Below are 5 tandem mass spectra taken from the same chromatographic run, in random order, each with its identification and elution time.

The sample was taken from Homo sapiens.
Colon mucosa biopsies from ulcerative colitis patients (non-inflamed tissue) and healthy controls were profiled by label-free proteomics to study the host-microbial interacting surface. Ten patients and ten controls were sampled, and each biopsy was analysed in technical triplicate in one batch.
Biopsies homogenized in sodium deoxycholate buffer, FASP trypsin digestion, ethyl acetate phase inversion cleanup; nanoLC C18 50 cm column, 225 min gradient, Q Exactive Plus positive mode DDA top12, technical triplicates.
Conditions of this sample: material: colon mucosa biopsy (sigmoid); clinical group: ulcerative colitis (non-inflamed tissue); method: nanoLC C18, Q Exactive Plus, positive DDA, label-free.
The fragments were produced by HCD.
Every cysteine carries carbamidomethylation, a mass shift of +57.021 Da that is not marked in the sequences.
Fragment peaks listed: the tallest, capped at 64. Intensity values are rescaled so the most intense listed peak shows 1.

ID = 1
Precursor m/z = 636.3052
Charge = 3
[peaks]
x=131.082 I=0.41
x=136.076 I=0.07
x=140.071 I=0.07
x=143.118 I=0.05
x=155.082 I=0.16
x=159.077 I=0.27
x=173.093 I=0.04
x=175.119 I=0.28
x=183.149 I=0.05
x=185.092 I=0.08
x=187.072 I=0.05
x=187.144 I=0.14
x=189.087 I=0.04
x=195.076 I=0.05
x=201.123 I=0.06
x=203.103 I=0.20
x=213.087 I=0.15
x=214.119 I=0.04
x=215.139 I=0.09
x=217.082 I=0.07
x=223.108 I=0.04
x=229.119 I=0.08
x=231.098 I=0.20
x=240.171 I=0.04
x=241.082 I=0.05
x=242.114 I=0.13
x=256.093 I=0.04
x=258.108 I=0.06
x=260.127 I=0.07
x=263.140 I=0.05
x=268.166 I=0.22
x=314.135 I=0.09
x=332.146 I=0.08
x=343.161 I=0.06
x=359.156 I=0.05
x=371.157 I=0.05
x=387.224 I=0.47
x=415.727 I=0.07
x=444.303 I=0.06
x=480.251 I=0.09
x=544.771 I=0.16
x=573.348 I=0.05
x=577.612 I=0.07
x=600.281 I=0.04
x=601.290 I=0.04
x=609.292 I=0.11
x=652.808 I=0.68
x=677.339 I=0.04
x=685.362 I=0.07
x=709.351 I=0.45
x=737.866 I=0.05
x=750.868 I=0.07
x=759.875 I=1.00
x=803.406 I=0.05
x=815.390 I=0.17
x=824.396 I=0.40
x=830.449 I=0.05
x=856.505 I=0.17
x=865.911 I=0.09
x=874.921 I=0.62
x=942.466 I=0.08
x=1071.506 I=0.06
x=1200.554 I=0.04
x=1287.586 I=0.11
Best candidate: SATETLSEEEQEELRR
Match confidence: near certain, 99%
Assignments: 131.082 a2 | 155.082 AT-H2O internal | 159.077 b2 | 173.093 AT internal | 175.119 y1 | 187.144 TL-CO internal | 189.087 SE-CO internal | 201.123 LS internal | 203.103 TE-CO internal | 213.087 TE-H2O internal | 215.139 TL internal | 217.082 SE internal | 231.098 TE internal | 242.114 b3-H2O | 258.108 EQ internal | 260.127 b3 | 314.135 TET-H2O internal | 332.146 TET internal | 371.157 b4-H2O | 415.727 y6(2+) | 444.303 y3 | 480.251 y7(2+) | 544.771 y8(2+) | 573.348 y4 | 609.292 y9(2+) | 652.808 y10(2+) | 685.362 y5-NH3 | 709.351 y11(2+) | 750.868 y12-H2O(2+) | 759.875 y12(2+) | 815.390 y13-H2O(2+) | 824.396 y13(2+) | 830.449 y6 | 865.911 y14-H2O(2+) | 874.921 y14(2+) | 942.466 y7-NH3 | 1071.506 y8-NH3 | 1200.554 y9-NH3 | 1287.586 y10-NH3
RT (min): 66.5

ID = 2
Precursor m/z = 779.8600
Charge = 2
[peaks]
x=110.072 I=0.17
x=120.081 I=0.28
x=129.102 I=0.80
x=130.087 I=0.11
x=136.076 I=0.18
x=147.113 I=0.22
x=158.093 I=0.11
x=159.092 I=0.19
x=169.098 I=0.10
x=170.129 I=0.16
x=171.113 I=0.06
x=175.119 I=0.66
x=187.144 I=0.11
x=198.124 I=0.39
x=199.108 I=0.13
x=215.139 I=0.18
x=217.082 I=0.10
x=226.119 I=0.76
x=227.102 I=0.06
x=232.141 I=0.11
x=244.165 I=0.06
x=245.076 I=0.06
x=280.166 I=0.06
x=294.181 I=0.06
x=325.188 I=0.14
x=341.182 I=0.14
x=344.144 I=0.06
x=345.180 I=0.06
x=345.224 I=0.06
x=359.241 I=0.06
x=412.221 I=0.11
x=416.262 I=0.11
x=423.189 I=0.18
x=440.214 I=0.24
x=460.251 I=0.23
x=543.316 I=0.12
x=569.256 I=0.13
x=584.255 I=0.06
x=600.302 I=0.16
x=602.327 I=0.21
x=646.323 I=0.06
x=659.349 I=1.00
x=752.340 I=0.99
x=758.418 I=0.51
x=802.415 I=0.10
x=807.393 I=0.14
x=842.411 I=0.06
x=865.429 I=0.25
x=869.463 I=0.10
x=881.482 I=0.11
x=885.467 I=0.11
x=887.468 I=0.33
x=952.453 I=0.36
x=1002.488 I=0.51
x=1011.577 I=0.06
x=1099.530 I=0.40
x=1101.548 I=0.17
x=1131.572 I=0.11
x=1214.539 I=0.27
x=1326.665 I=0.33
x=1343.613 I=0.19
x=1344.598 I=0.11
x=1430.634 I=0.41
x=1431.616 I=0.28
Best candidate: KSEDFSLPAYMDR
Match confidence: very likely, 90%
Assignments: 120.081 imm F | 136.076 imm Y | 158.093 y1-NH3 | 175.119 y1 | 198.124 b2-H2O | 199.108 b2-NH3 | 345.180 b3 | 584.255 y4 | 752.340 y6 | 807.393 b7 | 865.429 y7 | 952.453 y8 | 1099.530 y9 | 1214.539 y10 | 1343.613 y11 | 1430.634 y12
RT (min): 104.6

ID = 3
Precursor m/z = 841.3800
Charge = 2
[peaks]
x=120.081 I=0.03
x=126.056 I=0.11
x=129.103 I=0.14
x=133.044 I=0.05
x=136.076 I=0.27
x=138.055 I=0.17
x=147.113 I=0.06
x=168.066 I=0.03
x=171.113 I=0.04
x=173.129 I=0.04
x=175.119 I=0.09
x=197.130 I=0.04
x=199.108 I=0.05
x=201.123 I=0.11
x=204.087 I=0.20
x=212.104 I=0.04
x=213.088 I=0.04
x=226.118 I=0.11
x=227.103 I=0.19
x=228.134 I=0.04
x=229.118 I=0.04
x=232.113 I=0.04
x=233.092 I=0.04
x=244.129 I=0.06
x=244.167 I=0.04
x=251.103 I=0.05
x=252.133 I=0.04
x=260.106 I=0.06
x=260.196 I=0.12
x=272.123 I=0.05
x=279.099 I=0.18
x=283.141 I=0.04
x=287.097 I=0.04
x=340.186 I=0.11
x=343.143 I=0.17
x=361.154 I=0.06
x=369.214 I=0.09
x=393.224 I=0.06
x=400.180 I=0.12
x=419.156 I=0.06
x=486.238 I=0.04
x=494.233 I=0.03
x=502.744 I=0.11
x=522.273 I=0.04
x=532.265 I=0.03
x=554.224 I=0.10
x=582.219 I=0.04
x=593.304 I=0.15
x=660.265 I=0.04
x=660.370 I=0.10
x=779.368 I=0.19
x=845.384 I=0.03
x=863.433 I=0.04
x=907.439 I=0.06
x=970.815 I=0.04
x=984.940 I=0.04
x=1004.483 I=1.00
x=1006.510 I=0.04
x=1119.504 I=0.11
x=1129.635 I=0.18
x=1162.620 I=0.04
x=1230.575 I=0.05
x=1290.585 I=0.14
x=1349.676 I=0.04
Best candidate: YDIGNDPQGEAEFAR
Match confidence: near certain, 99%
Assignments: 120.081 imm F | 136.076 imm Y | 171.113 IG internal | 175.119 y1 | 201.123 DI-CO internal | 213.088 DP internal | 226.118 PQ internal | 229.118 DI internal | 251.103 a2 | 279.099 b2 | 283.141 PQG internal | 287.097 GND internal | 393.224 y3 | 494.233 y9-NH3(2+) | 502.744 y9(2+) | 522.273 y4 | 593.304 y5 | 660.265 b6-H2O | 779.368 y7 | 907.439 y8 | 1004.483 y9 | 1119.504 y10 | 1290.585 y12
RT (min): 94.7

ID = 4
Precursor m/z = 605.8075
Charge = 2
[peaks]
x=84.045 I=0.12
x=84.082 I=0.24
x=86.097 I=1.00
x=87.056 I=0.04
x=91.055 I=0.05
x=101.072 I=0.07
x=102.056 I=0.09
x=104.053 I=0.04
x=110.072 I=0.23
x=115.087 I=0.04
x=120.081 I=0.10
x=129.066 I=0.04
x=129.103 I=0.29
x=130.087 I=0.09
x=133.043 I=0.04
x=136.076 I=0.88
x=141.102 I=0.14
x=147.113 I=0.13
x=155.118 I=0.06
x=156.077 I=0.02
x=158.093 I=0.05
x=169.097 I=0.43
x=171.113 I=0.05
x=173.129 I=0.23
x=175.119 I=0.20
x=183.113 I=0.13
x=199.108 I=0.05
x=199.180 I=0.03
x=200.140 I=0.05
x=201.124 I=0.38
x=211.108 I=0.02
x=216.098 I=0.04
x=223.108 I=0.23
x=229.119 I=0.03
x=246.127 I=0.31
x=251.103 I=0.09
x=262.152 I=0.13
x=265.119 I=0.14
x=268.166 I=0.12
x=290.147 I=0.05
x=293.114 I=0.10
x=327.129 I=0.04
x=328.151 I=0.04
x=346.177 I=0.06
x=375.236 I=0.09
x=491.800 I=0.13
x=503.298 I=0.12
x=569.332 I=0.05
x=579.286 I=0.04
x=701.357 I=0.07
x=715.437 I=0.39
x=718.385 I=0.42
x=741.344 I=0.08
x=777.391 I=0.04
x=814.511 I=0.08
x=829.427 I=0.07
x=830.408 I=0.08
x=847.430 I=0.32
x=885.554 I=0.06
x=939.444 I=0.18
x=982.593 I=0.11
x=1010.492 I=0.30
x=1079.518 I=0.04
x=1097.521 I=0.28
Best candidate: ISYENTQISR
Match confidence: near certain, 99%
Assignments: 84.045 imm E-H2O | 86.097 imm L/I | 87.056 imm N | 101.072 imm Q | 102.056 imm E | 136.076 imm Y | 158.093 y1-NH3 | 173.129 a2 | 175.119 y1 | 183.113 b2-H2O | 201.124 b2 | 216.098 NT internal | 223.108 SY-CO internal | 251.103 SY internal | 262.152 y2 | 265.119 YE-CO internal | 293.114 YE internal | 346.177 b3-H2O | 375.236 y3 | 503.298 y4 | 701.357 y6-NH3 | 718.385 y6 | 830.408 y7-NH3 | 847.430 y7 | 1010.492 y8 | 1079.518 y9-H2O | 1097.521 y9
RT (min): 46.1

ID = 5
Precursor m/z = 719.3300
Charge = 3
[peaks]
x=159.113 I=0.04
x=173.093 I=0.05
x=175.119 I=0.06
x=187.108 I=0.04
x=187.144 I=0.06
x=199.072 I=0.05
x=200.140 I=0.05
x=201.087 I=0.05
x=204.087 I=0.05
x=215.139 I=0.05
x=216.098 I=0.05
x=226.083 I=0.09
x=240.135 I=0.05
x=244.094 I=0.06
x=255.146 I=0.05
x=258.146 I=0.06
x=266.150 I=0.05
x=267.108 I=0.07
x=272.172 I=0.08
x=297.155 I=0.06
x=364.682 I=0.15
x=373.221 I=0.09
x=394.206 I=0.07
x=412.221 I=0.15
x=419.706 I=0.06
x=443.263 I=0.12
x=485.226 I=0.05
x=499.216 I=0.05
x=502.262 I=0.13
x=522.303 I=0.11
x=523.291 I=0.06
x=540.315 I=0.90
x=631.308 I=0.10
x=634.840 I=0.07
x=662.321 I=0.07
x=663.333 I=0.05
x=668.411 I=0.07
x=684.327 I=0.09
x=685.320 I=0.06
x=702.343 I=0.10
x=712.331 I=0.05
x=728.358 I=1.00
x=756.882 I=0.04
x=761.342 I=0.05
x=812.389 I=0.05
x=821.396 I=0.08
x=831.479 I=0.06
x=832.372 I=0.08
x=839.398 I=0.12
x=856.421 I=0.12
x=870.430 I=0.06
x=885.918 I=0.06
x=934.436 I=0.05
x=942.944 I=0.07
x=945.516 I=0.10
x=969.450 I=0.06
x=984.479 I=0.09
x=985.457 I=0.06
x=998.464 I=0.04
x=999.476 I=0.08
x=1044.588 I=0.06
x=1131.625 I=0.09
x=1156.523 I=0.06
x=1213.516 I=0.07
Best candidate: AAENEEDEHSVNYKPPAQK
Match confidence: very likely, 90%
Assignments: 258.146 y2-NH3 | 266.150 PPA internal | 297.155 PAQ internal | 443.263 y4 | 523.291 y5-NH3 | 540.315 y5 | 634.840 y11(2+) | 668.411 y6 | 756.882 y13(2+) | 812.389 y14-H2O(2+) | 821.396 y14(2+) | 831.479 y7 | 885.918 y15(2+) | 934.436 y16-NH3(2+) | 942.944 y16(2+) | 945.516 y8 | 998.464 y17-H2O(2+) | 1044.588 y9 | 1131.625 y10
Probable second peptide in the scan: VSQGSKDPAEGDGAQPEETPR [z=3] - 175.119 y1 | 187.108 b2 | 272.172 y2 | 373.221 y3 | 502.262 y4 | 631.308 y5 | 702.343 b7 | 728.358 y6 | 856.421 y7 | 870.430 b9 | 984.479 y9 | 999.476 b10 | 1156.523 y11
RT (min): 28.8